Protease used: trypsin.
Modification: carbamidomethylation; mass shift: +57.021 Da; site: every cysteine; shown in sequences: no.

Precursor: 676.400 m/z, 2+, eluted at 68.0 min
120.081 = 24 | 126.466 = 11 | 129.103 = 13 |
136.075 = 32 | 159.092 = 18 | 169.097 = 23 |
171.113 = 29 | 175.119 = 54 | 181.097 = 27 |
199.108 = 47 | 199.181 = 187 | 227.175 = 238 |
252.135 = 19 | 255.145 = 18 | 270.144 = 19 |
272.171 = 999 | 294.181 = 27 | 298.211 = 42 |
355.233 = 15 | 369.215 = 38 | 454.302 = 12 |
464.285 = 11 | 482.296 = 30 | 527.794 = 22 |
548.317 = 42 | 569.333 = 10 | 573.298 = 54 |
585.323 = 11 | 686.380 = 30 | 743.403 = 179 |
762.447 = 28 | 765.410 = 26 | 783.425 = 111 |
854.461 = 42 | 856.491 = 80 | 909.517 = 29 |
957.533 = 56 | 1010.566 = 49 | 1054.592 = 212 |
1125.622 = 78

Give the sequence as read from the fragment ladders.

The neutral mass is 1350.785 Da for the 2+ precursor at m/z 676.400.

Take water plus a proton (19.018) as the start and read the y series from the C-terminus:
y1 175.119: +156.101 = R
y2 272.171: +97.052 = P
y(n) 573.298: +301.127 = an unread stretch
y(n) 686.380: +113.082 = L/I
y(n) 743.403: +57.023 = G
y(n) 856.491: +113.088 = L/I
y(n) 957.533: +101.042 = T
y(n) 1054.592: +97.059 = P
y(n) 1125.622: +71.030 = A
How far from the last y ion to MH+? 226.17 = a mass that would fit L/I + L/I

Take a proton (1.007) as the start and read the b series from the N-terminus:
b2 227.175: +226.168 = a mass that would fit L/I + L/I
b3 298.211: +71.036 = A

That gives [gap 226.168]APTLGL[gap 301.127]PR; these steps do not settle the rest. L is written for L/I.

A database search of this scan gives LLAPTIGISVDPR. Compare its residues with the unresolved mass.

226.168 Da is LL, whose residues add up to 226.168.
301.127 Da is SVD, whose residues add up to 301.127.
Its calculated mass is 1350.787 Da, and the precursor gives 1350.785.

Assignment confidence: 99%
Ion assignments: 175.12 (y1), 272.17 (y2), 573.30 (y5), 686.38 (y6), 743.40 (y7), 856.49 (y8), 957.53 (y9), 1054.59 (y10), 527.79 (y10^2+), 1125.62 (y11), 227.18 (b2), 298.21 (b3), 255.15 (y2-17), 199.18 (a2), 169.10 (int(AP)), 171.11 (int(IG)), 181.10 (int(PT-18)), 199.11 (int(PT)), 252.14 (int(APT-18)), 270.14 (int(APT)), 369.22 (int(PTIG)), 482.30 (int(PTIGI))